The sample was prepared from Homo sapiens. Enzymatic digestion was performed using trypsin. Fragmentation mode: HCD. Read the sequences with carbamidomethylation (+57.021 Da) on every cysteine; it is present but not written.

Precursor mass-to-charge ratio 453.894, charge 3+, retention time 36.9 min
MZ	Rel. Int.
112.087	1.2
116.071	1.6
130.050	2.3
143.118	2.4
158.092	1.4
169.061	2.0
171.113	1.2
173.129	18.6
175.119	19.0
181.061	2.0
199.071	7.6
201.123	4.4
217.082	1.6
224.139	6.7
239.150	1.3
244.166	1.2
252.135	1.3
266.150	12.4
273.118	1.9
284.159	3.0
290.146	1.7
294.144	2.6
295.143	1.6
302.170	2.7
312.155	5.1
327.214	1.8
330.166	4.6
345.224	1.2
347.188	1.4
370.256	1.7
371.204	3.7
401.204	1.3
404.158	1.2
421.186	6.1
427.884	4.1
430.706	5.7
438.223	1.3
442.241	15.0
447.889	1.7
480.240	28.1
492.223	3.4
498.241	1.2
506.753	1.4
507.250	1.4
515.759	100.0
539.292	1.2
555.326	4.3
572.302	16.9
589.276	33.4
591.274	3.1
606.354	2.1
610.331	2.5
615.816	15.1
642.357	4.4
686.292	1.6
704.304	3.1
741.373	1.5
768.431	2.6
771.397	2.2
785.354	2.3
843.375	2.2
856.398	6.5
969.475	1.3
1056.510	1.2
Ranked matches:
1) (ac)-SSLAVRDPAMDR (0.99)
Modified residues: acetylation on the N-terminus | Formula: C55H94N18O20S | Calculated mass: 1358.6612 Da | Precursor neutral mass: 1358.660 Da
Labelled peaks: 515.759 (y9++), 589.276 (y5+), 480.240 (y8++), 175.119 (y1+), 173.129 (internal SL-CO), 572.302 (y10++), 615.816 (y11++), 442.241 (internal AVRD), 199.071 (b2-H2O+), 421.186 (y3+), 430.706 (y7++), 312.155 (b3-H2O+), 330.166 (b3+), 201.123 (internal SL), 371.204 (internal VRD), 492.223 (y4+), 704.304 (y6+), 302.170 (a3+), 143.118 (internal AV-CO), 130.050 (b1+), 843.375 (y7-NH3+), 771.397 (b7+), 273.118 (y2-NH3+), 327.214 (internal AVR), 447.889 (parent-H2O+++), 290.146 (y2+), 295.143 (y5++), 686.292 (y6-H2O+), 217.082 (b2+), 158.092 (y1-NH3+), 507.250 (y9-NH3++), 506.753 (y9-H2O++), 401.204 (b4+), 171.113 (internal AV), 112.087 (imm R-NH3), 404.158 (y3-NH3+)